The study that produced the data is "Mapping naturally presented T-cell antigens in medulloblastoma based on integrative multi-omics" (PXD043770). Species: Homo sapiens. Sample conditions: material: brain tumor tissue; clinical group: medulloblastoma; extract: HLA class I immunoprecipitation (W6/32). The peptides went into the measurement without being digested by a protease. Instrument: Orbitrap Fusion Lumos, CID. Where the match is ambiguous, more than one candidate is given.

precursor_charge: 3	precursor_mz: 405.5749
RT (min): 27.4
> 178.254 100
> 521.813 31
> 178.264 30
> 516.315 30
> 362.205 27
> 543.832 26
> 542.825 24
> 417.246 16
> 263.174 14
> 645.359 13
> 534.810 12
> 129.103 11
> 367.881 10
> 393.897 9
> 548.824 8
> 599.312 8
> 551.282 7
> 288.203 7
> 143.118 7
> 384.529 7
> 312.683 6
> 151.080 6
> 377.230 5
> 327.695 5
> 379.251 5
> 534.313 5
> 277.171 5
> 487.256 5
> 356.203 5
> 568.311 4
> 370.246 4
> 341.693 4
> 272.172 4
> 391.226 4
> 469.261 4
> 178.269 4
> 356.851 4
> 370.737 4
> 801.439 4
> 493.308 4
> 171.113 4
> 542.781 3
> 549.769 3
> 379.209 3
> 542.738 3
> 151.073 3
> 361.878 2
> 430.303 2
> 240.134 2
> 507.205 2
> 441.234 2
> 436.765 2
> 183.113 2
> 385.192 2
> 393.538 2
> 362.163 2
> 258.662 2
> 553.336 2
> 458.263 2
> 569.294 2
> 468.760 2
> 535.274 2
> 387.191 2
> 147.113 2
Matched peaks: {"b2-H2O": 240.134, "y4++": 258.662, "b5-NH3++": 277.171, "y2": 288.203, "b6-NH3++": 341.693, "b7-NH3++": 391.226, "y3": 417.246, "y4": 516.315, "y9-H2O++": 534.810, "b5-NH3": 553.336, "y5": 645.359}
Interpretation: KEKAIEVERI
Probability: 0.90
Competing matches: none
Modifications: none; Molecular formula: C53H95N15O17; Precursor mass error: -0.1 ppm; Intensity explained: 18%; Bonds covered: 4 of 9; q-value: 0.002; From protein: Guanylate-binding protein 2 (GBP2, P32456); Neutral mass: 1213.703 Da